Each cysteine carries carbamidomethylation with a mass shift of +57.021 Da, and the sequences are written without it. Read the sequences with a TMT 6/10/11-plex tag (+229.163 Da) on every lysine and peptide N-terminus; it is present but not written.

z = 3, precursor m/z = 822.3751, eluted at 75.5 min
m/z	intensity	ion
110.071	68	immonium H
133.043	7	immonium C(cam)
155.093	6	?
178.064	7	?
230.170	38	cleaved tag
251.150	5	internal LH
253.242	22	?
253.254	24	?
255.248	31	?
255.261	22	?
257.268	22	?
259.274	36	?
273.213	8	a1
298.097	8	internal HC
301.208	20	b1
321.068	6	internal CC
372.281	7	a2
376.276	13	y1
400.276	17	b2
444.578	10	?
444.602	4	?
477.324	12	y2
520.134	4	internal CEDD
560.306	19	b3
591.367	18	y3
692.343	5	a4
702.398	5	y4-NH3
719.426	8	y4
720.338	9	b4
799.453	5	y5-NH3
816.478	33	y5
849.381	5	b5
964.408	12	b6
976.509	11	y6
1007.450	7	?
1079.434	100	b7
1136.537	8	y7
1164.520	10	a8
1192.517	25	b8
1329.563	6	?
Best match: AVCCEDDLHCCPQNTK
Estimated confidence: 0.99
Molecular formula: C93[13C]8H163N27[15N]2O34S4; Theoretical neutral mass: 2464.1009 Da; Precursor mass error: +1.0 ppm; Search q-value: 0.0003; Protein match: Granulins domain-containing protein (MGAL_10B088499, A0A8B6H4V6); Location: 507-522; Measured neutral mass: 2464.103 Da

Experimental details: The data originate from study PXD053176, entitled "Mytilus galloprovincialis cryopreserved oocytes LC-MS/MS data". This sample is of Mytilus galloprovincialis origin. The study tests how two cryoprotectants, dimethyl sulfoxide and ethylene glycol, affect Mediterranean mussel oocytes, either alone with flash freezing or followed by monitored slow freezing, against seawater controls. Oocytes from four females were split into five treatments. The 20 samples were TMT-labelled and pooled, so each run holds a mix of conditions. Experimental condition: material: oocytes; multiplexed conditions: seawater control, DMSO 1.5 M, ethylene glycol 1.5 M, each cryoprotectant with flash freezing or monitored slow freezing; fraction: 3. Digested with trypsin. Instrument of acquisition: LTQ Orbitrap Elite.